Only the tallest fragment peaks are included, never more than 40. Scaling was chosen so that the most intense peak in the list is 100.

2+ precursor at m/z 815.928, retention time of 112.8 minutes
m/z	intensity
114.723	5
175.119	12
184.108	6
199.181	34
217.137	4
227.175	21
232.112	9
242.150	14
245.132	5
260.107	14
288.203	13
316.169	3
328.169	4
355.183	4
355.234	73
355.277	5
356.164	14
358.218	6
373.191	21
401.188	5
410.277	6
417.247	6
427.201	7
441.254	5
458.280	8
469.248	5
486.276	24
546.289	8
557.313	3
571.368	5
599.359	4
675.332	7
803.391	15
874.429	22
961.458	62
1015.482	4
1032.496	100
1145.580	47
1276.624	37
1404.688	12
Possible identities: {"LLQMIASAQEEELR": "secure, 99%"}
Modifications: none | Molecular formula: C69H119N19O24S | Calculated monoisotopic mass: 1629.8396 Da | Matched intensity: 89% | Cleavages seen: 12 of 13 | Protein match: Uncharacterized protein (LtaPh_3535400, A0A640KU25) | Location: 229-242 | Order taken from the database: none
Identified fragments:
| m/z | ion |
|---|---|
| 175.119 | y1 |
| 288.203 | y2 |
| 417.247 | y3 |
| 546.289 | y4 |
| 675.332 | y5 |
| 803.391 | y6 |
| 874.429 | y7 |
| 961.458 | y8 |
| 1032.496 | y9 |
| 1145.580 | y10 |
| 1276.624 | y11 |
| 1404.688 | y12 |
| 227.175 | b2 |
| 355.234 | b3 |
| 486.276 | b4 |
| 599.359 | b5 |
| 469.248 | b4-NH3 |
| 199.181 | a2 |
| 458.280 | a4 |
| 571.368 | a5 |
| 217.137 | MI-CO internal |
| 232.112 | QM-CO internal |
| 242.150 | LQ internal |
| 245.132 | MI internal |
| 260.107 | QM internal |
| 316.169 | MIA internal |
| 373.191 | LQM internal |

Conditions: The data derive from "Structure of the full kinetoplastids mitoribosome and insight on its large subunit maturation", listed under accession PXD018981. The study's record names Leishmania tarentolae and Trypanosoma cruzi cruzi. enzyme=trypsin. Spectra were recorded on Q Exactive using HCD fragmentation.